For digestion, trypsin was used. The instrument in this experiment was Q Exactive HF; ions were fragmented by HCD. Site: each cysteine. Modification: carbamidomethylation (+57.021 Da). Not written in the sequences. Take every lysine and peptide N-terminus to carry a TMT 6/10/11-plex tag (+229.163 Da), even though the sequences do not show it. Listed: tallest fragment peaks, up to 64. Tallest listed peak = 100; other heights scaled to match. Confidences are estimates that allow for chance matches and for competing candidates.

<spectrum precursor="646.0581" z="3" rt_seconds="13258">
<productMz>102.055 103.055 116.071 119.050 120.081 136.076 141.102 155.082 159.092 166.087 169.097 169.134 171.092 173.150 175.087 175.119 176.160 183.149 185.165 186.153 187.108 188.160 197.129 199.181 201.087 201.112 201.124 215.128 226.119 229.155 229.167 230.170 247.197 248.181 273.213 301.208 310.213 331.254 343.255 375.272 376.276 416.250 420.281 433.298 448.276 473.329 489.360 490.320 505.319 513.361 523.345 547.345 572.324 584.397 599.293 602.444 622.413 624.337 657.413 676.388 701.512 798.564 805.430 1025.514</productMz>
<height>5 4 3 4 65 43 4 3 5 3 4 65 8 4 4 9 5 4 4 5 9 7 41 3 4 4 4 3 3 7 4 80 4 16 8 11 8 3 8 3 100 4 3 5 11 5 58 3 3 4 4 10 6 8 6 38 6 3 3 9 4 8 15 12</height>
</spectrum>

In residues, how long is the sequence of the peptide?
13 residues long.

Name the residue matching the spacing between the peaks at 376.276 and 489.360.
Observed difference: 113.084. Matching residue: leucine or isoleucine (L/I). Residue mass: 113.084.

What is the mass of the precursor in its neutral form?
Applying (m/z − 1.00728) × 3 yields 1935.152 Da.

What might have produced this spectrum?
AFVEEYGLPVIIK, confident, 99%

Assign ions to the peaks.
* 102.06 = imm. E
* 120.08 = imm. F
* 136.08 = imm. Y
* 169.13 = internal PV-28
* 197.13 = internal PV
* 230.17 = cleaved tag
* 273.21 = a1
* 301.21 = b1
* 310.21 = internal LPV
* 376.28 = y1
* 420.28 = a2
* 448.28 = b2
* 489.36 = y2
* 547.35 = b3
* 602.44 = y3
* 676.39 = b4
* 701.51 = y4
* 798.56 = y5
* 805.43 = b5
* 1025.51 = b7

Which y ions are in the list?
y1, y2, y3, y4 and y5.